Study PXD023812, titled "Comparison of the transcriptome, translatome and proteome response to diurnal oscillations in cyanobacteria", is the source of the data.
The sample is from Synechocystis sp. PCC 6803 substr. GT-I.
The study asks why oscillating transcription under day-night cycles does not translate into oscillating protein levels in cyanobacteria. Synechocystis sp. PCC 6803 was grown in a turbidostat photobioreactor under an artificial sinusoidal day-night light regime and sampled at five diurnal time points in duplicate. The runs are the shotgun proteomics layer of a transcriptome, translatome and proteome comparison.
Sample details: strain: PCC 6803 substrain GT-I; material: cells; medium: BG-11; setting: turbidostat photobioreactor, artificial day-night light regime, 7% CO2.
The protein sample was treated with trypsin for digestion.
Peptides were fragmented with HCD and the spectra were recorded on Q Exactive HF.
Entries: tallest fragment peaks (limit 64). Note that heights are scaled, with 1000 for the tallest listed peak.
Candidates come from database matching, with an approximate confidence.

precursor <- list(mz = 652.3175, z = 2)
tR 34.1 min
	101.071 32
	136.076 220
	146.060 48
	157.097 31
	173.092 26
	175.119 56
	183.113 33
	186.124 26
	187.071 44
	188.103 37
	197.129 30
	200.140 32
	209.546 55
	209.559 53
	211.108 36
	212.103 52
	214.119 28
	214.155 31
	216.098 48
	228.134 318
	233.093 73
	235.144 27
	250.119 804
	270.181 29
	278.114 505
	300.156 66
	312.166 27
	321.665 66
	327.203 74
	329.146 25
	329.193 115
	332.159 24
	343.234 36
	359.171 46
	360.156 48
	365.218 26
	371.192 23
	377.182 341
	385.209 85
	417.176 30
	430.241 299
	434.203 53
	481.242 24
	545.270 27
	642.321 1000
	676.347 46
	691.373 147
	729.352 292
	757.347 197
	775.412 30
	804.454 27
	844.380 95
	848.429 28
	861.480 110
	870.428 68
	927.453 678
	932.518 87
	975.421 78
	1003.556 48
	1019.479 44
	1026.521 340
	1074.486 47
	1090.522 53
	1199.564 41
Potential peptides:
1) NYVGLDPDTPGR - 0.99
Modifications: none
Precursor mass error: +0.0 ppm
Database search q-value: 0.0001
Protein match: Slr0600 protein (slr0600, P74746)
Position in protein: 59-70
Organism: Synechocystis sp.
Order not shown by the fragments: N1-Y2, P10-G11
Peaks accounted for: {"Y immonium": 136.08, "internal-VG": 157.10, "y1": 175.12, "a2": 250.12, "internal-VGL": 270.18, "b2": 278.11, "y3-NH3": 312.17, "y6++": 321.67, "y3": 329.19, "b3-H2O": 359.17, "b3-NH3": 360.16, "b3": 377.18, "internal-VGLD": 385.21, "b4-NH3": 417.18, "y4": 430.24, "b4": 434.20, "y5": 545.27, "y6": 642.32, "y7": 757.35, "y8": 870.43, "y9": 927.45, "y10": 1026.52}